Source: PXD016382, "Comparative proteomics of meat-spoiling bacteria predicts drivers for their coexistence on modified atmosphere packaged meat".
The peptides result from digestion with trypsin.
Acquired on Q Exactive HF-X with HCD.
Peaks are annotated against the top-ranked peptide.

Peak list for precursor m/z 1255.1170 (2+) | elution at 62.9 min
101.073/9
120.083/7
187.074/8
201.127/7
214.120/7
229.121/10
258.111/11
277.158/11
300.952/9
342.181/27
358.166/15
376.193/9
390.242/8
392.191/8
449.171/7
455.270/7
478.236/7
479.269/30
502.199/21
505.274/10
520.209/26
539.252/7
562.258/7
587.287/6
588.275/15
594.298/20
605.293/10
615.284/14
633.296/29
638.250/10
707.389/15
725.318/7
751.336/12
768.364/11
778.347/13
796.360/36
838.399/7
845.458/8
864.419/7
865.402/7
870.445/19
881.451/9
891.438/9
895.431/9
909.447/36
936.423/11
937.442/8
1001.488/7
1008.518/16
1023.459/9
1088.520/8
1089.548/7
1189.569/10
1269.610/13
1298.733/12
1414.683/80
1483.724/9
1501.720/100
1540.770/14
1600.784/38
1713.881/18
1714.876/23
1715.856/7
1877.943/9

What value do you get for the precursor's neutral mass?
2508.219 Da; that is (m/z − 1.00728) times 2.

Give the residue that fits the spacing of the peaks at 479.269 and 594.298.
The peaks are 115.029 apart, matching aspartate (D) with residue mass 115.027.

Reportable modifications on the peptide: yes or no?
Nope.

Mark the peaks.
ion	m/z
y4+	479.269
y5+	594.298
y7+	870.445
y8+	1001.488
y9+	1088.520
y10+	1189.569
y12+	1414.683
y13+	1501.720
y14+	1600.784
y15+	1713.881
b3+	258.111
b5+	520.209
b6+	633.296
b7+	796.360
b8+	909.447
b9+	1008.518
b5-H2O+	502.199
b6-H2O+	615.284
b7-H2O+	778.347
b8-H2O+	891.438
a2+	101.073
a7+	768.364
a8+	881.451
internal GE	187.074
internal DL-CO	201.127
internal DL	229.121
internal LY	277.158
internal FDL	376.193
internal LYL	390.242
internal GEFD	449.171
internal DLYL	505.274
imm(F)	120.083
y15+ isotope	1714.876

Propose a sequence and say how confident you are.
1. AGEFDLYLVSPQTSMYLDGFQK | 99%